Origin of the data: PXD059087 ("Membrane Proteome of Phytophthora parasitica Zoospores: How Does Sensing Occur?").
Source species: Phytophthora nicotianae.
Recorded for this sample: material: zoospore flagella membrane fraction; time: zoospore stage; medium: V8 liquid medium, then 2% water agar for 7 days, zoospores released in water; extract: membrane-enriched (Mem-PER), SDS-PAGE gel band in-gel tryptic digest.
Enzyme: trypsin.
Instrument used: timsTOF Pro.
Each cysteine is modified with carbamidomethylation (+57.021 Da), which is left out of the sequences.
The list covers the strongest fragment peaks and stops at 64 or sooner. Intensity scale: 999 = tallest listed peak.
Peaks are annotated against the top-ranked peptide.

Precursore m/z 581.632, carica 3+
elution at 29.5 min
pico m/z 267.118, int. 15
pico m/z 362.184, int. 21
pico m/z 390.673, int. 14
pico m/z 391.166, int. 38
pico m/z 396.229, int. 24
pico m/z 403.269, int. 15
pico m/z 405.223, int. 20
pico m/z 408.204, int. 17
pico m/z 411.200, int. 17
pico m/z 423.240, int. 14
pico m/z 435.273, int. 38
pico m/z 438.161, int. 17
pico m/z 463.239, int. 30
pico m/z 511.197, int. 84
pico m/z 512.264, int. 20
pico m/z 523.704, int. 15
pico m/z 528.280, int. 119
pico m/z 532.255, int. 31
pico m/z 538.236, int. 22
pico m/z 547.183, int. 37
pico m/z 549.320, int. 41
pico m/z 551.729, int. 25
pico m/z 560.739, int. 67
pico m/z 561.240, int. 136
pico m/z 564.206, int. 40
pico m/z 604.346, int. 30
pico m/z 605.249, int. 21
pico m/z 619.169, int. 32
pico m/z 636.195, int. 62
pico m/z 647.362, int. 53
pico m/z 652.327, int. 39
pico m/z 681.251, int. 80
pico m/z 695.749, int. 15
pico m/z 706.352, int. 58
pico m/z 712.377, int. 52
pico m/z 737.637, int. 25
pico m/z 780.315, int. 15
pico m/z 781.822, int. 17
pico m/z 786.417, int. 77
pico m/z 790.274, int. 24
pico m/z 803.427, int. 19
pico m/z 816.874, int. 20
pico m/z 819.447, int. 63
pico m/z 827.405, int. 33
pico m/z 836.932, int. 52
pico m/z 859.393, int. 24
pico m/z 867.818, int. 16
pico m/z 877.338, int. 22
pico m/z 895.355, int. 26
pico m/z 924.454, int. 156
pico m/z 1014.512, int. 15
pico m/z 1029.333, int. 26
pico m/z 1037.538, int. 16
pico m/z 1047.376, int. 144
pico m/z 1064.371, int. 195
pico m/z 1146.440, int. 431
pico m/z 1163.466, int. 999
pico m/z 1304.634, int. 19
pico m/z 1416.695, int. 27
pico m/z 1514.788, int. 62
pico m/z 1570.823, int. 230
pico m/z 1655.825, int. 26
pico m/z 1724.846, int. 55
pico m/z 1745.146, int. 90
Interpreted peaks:
ion	m/z
y3	435.273
y4	549.320
y5	712.377
y6	827.405
y7	924.454
y8	1037.538
y10++	652.327
y13	1570.823
b7	706.352
b8	819.447
Proposed sequence: ATGPIHELPDYNFIR, 0.99
PTMs: none
Chemical formula: C80H119N21O23
Intensity explained: 17%
Cleavages seen: 8 of 14
Measured neutral mass: 1741.874 Da